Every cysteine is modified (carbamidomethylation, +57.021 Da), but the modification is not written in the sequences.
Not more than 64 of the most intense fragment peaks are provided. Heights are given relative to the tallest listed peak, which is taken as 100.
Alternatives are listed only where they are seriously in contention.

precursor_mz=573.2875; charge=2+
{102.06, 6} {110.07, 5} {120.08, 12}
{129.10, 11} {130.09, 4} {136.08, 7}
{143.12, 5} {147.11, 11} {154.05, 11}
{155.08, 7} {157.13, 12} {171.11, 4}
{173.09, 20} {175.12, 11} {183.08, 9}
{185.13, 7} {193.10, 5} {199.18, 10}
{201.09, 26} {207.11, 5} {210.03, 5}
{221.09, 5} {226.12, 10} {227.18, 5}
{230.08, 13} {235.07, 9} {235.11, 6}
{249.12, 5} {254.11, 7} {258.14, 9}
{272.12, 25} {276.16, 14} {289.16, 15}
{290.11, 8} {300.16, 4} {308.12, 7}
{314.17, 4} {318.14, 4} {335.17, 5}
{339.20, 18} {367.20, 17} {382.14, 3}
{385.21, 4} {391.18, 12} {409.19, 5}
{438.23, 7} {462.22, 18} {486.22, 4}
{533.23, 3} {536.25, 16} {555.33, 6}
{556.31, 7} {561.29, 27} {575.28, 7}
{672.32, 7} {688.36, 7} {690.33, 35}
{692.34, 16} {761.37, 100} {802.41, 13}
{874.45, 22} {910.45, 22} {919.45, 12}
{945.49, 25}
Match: EAALAEVADEK
Probability: 0.99
Modified residues: none
Error: -0.6 ppm
Share of listed intensity explained: 60%
Order taken from the database: E1-A2
What each peak is: 102.06 = a1; 129.10 = y1-18; 130.09 = y1-17; 143.12 = internal VA-28; 147.11 = y1; 157.13 = internal AL-28; 171.11 = internal VA; 173.09 = a2; 183.08 = b2-18; 185.13 = internal AL; 201.09 = b2; 254.11 = b3-18; 258.14 = y2-18; 272.12 = b3; 276.16 = y2; 300.16 = internal AEV; 314.17 = internal LAE; 367.20 = b4-18; 385.21 = b4; 391.18 = y3; 438.23 = b5-18; 462.22 = y4; 561.29 = y5; 672.32 = y6-18; 690.33 = y6; 761.37 = y7; 874.45 = y8; 945.49 = y9

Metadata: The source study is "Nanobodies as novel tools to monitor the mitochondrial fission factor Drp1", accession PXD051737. The sample comes from Homo sapiens. Conditions of this sample: strain: HEK293; material: cell lysate pull-down (bound fraction); extract: nanotrap immunoprecipitation. Digested with trypsin. Instrument | Q Exactive HF. The software merged each recognised isotope cluster into one peak at charge 1.